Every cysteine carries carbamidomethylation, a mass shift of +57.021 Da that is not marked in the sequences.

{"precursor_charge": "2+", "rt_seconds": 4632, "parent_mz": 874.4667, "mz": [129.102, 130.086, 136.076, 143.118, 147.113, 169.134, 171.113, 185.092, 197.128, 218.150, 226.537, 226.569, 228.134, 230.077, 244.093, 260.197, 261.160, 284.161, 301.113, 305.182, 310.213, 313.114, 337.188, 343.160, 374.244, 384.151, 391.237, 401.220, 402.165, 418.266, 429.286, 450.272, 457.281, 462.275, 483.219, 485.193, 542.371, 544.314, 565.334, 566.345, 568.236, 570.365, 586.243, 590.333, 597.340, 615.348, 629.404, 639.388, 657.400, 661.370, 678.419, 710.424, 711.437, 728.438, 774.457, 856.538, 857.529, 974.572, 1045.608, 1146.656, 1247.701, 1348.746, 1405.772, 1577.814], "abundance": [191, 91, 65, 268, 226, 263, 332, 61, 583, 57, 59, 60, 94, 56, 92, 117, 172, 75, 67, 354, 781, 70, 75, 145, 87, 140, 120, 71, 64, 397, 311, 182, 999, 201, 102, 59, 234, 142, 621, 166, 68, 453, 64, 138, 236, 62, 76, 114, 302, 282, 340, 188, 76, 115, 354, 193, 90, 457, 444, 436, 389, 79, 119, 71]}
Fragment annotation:
147.113 → y1
260.197 → y2
391.237 → y3
462.275 → y4
590.333 → y5
661.370 → y6
774.457 → y7
974.572 → y9
1045.608 → y10
1146.656 → y11
1247.701 → y12
1348.746 → y13
1405.772 → y14
1577.814 → y16
171.113 → b2
228.134 → b3
343.160 → b4
129.102 → y1-H2O
130.086 → y1-NH3
615.348 → y12-H2O^2
483.219 → b6-H2O
143.118 → a2
230.077 → int GDG
244.093 → int AGD
301.113 → int AGDG
Likeliest peptide: VAGDGTTTATVLAQAMIK - 0.99
PTMs: none; Chemical formula: C74H130N20O26S; Intensity explained: 37%; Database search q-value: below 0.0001; Organism: Fervidobacterium pennivorans; Precursor neutral mass: 1746.919 Da; Residues the ladder does not order: V1-A2, T10-V11

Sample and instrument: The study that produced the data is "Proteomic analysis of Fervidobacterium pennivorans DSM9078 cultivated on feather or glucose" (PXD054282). Derived from Fervidobacterium pennivorans DSM 9078. Sample details: strain: DSM 9078; genome: CP003260. Digestion was done with trypsin. Acquired on Orbitrap Exploris 480.